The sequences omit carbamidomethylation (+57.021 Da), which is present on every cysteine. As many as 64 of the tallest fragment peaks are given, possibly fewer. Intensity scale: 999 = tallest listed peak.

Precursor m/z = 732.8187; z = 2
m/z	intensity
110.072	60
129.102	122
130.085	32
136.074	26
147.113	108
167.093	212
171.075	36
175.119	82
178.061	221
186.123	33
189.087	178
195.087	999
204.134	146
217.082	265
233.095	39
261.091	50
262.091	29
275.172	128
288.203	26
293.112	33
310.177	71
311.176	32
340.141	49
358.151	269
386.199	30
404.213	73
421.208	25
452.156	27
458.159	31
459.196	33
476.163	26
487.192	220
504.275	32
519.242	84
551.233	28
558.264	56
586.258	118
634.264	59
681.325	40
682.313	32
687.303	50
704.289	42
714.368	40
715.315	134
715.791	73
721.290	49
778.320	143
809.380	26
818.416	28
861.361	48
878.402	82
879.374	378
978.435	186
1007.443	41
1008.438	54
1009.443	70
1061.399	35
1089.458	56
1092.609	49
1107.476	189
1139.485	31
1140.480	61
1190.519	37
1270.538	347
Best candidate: GHYEVTGSDDEAGK (very strong)
Calculated monoisotopic mass: 1463.6165 Da | Precursor error: +4.4 ppm | Share of listed intensity explained: 68% | Backbone bonds with an ion: 12 of 13
Peaks accounted for: 147.113 = y1 +K; 204.134 = y2 +G; 275.172 = y3 +A; 404.213 = y4 +E; 519.242 = y5 +D; 634.264 = y6 +D; 721.290 = y7 +S; 778.320 = y8 +G; 879.374 = y9 +T; 978.435 = y10 +V; 1107.476 = y11 +E; 1270.538 = y12 +Y; 195.087 = b2 +GH; 358.151 = b3 +Y; 487.192 = b4 +E; 586.258 = b5 +V; 687.303 = b6 +T; 1061.399 = b10; 129.102 = y1-H2O; 130.085 = y1-NH3; 186.123 = y2-H2O; 386.199 = y4-H2O; 861.361 = y9-H2O; 1089.458 = y11-H2O; 340.141 = b3-H2O; 167.093 = a2; 459.196 = a4; 558.264 = a5; 293.112 = int. YE; 110.072 = imm H; 136.074 = imm Y

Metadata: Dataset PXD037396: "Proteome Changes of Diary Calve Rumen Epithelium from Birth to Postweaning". Species: Bos taurus. Recorded for this sample: strain: Holstein; material: rumen epithelium. Proteolysis: trypsin. Instrument and fragmentation method: Q Exactive HF, HCD.